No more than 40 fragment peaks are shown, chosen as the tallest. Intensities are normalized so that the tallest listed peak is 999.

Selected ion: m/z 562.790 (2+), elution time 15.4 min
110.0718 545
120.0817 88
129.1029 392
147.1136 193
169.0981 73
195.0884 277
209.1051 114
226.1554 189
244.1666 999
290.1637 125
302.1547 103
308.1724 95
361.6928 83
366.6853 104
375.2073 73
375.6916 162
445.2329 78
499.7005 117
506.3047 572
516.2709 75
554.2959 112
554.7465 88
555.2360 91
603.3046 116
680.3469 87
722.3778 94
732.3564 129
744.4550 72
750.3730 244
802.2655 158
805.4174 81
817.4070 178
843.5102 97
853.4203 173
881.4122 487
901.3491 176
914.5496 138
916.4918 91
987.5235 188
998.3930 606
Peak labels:
- immonium H, 110.07
- immonium F, 120.08
- y1-H2O, 129.10
- y1, 147.11
- b2, 195.09
- internal-HA, 209.11
- y2-H2O, 226.16
- y2, 244.17
- b3-H2O, 290.16
- b6++, 302.15
- b3, 308.17
- b7-H2O++, 366.69
- y3, 375.21
- b7++, 375.69
- b4, 445.23
- b5, 516.27
- b6, 603.30
- y6, 680.35
- a7, 722.38
- b7-H2O, 732.36
- b7, 750.37
- y7, 817.41
- a8, 853.42
- b8, 881.41
Sequences that fit:
  HGLHASFMPK: secure, 99%
Modified residues: none | Elemental formula: C51H77N15O12S | Calculated monoisotopic mass: 1123.5597 Da | Matched intensity: 65% | Cleavages seen: 8 of 9 | Source protein: Glutamine synthetase (SAMN02745219_02635, A0A1M6JKN4) | Stretches of unproven order: H1-G2

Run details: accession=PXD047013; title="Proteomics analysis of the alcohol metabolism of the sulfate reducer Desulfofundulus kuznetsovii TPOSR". Source organism: Desulfofundulus sp. TPOSR. The digestion used trypsin. Spectra were recorded on Orbitrap Exploris 480 using HCD fragmentation.